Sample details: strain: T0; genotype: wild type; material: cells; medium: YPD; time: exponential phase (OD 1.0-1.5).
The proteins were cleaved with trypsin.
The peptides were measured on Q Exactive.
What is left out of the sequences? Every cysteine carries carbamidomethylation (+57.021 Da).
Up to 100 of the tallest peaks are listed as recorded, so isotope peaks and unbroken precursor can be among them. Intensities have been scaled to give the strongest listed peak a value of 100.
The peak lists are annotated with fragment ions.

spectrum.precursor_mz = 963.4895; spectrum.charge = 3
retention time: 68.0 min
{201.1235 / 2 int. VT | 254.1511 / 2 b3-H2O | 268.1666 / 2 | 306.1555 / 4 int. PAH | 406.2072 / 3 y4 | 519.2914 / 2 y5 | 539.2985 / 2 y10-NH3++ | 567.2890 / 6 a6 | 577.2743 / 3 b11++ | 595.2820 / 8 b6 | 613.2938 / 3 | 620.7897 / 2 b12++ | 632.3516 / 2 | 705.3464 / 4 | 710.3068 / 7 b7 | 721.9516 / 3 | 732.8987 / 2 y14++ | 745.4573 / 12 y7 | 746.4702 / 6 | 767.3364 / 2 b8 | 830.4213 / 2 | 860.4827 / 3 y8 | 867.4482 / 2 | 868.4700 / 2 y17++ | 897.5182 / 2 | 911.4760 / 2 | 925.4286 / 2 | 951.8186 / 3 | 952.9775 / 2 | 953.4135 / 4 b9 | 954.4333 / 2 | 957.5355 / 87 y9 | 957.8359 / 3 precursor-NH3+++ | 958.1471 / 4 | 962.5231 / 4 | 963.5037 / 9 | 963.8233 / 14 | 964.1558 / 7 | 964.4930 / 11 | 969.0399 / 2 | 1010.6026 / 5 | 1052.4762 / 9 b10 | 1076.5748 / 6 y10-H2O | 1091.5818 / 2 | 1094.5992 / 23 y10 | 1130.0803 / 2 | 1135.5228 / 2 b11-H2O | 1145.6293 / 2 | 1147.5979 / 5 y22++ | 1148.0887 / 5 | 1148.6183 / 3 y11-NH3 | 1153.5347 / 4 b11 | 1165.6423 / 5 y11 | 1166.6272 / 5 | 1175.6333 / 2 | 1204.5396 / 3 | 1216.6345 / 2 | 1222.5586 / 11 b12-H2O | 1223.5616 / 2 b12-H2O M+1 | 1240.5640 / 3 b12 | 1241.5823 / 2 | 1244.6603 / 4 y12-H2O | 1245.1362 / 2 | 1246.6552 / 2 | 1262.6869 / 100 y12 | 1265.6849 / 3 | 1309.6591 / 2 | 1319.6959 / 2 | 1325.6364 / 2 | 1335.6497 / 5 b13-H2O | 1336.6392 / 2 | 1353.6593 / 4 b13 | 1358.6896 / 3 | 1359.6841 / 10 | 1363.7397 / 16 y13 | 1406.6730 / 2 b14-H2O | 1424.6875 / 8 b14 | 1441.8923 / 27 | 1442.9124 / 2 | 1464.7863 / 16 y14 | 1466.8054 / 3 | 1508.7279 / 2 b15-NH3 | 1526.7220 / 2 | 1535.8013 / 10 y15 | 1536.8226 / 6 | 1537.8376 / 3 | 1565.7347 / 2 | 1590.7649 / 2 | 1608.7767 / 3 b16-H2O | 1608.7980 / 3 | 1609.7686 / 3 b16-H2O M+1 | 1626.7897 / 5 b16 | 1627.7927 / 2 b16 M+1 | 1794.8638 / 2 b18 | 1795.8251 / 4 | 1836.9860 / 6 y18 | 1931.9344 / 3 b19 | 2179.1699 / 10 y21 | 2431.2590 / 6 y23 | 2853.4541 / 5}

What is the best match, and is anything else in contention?
1. GTLEGHN[Deamidated]GWVTSLATTPAHPDLLLSGSR: high